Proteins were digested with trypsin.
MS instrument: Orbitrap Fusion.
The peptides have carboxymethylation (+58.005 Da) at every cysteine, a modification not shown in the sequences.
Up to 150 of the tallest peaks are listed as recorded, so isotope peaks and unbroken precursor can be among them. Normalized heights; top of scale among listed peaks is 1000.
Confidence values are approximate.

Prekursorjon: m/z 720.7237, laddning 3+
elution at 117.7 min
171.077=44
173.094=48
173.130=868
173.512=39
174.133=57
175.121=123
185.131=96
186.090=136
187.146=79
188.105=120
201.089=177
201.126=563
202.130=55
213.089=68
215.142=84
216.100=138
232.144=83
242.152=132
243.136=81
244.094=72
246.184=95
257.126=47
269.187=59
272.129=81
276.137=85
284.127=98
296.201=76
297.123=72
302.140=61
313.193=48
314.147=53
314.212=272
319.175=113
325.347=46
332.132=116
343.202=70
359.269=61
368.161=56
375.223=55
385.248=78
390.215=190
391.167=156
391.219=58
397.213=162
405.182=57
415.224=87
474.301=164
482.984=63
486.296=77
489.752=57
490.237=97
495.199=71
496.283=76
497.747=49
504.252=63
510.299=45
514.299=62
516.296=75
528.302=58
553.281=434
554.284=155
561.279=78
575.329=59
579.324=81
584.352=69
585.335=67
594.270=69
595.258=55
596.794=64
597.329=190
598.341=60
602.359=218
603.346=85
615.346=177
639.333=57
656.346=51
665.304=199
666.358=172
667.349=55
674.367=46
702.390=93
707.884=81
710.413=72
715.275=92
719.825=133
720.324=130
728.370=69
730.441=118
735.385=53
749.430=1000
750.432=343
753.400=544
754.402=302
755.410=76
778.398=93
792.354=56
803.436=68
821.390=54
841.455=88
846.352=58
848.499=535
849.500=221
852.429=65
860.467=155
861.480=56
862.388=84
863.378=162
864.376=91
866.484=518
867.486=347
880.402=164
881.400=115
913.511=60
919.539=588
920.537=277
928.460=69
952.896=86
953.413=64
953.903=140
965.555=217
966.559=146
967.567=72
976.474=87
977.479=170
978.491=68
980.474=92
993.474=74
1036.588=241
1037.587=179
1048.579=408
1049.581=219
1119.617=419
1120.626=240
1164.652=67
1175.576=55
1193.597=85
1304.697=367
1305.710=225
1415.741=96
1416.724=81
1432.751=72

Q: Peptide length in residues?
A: 20 residues.

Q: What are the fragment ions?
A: y2 246.184, y3 359.269, y4 474.301, y5 602.359, y6 749.430, y6²⁺ 375.223, y7 848.499, y8 919.539, y9 1048.579, y10 1119.617, y12 1304.697, y13 1432.751, b2 201.126, b3 314.212, b4 385.248, b5 514.299, b6 615.346, b9 913.511, y5-H2O 584.352, y5-NH3 585.335, y13-NH3 1415.741, y13-H2O²⁺ 707.884, b3-H2O 296.201, b5-H2O 496.283, b6-H2O 597.329, b7-H2O 710.413, a2 173.130, a5 486.296, int. AE-CO 173.094, int. IA 185.131, int. QG 186.090, int. TI-CO 187.146, int. AE 201.089, int. TI 215.142, int. QD-CO 216.100, int. IQ 242.152, int. QD 244.094, int. GQA 257.126, int. AEA 272.129, int. FQ 276.137, int. AET-H2O 284.127, int. AET 302.140, int. TIQ 343.202, int. FQD 391.167, int. IAET 415.224, int. VFQD 490.237, int. FQDI 504.252, a2 iso1 174.133, b2 iso1 202.130, y6 iso1 750.432, y7 iso1 849.500, y8 iso1 920.537, y9 iso1 1049.581, y10 iso1 1120.626, y12 iso1 1305.710

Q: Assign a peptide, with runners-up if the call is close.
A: {"SIIAETIQGQAEAVFQDIVK": "99%"}

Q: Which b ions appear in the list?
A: b2, b3, b4, b5, b6 and b9.

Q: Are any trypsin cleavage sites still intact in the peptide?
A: It has none.